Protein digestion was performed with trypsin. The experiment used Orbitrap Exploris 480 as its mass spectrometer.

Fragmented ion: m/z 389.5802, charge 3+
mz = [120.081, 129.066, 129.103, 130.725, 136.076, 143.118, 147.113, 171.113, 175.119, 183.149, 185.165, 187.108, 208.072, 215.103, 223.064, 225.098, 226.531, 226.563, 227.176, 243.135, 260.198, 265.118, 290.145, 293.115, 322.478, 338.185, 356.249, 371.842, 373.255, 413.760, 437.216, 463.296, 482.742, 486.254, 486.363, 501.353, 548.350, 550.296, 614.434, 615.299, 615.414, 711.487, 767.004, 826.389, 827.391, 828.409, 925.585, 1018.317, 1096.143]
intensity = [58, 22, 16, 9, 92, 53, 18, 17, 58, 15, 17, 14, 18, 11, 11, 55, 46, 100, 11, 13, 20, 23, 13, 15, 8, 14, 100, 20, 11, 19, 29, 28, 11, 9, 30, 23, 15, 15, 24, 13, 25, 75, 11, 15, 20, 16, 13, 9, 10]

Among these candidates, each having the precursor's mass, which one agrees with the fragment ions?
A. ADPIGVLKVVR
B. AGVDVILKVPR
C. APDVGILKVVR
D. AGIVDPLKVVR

D, AGIVDPLKVVR. Series b and y, matched ions: 5 for A, 3 for B, 5 for C and 11 for D.

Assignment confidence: 0.99
Peak labels:
  129.066 b2
  175.119 y1
  356.249 y6++
  373.255 y3
  413.760 y7++
  463.296 y8++
  501.353 y4
  548.350 y10++
  614.434 y5
  711.487 y6
  925.585 y8